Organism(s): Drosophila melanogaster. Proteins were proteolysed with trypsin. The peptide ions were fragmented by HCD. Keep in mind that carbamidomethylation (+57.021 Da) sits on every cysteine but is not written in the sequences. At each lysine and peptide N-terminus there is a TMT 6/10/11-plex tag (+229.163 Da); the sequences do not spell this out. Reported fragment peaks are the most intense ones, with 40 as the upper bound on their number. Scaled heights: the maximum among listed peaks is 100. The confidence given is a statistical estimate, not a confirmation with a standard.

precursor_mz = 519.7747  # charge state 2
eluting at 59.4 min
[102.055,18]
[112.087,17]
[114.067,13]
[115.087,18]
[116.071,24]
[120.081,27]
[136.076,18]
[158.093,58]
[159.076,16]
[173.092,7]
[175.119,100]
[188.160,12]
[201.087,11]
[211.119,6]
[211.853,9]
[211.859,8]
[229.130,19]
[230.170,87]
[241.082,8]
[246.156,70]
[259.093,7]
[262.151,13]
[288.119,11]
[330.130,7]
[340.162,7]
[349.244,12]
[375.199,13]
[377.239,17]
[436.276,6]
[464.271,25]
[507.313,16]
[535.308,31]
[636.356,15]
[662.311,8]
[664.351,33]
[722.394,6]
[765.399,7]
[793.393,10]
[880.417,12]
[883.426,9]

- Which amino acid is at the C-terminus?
  R = arginine.

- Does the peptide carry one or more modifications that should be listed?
  Negative.

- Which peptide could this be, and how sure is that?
  FSAEEAR (very high, 99%)

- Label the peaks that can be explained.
  102.055 [Imm-E], 112.087 [Imm-R-17], 120.081 [Imm-F], 158.093 [y1-17], 159.076 [SA internal], 173.092 [AE-28 internal], 175.119 [y1], 201.087 [AE internal], 229.130 [y2-17], 230.170 [cleaved tag], 241.082 [EE-18 internal], 246.156 [y2], 259.093 [EE internal], 288.119 [SAE internal], 330.130 [AEE internal], 349.244 [a1], 375.199 [y3], 377.239 [b1], 436.276 [a2], 464.271 [b2], 507.313 [a3], 535.308 [b3], 636.356 [a4], 662.311 [y6], 664.351 [b4], 765.399 [a5], 793.393 [b5]

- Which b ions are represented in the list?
  b1, b2, b3, b4 and b5.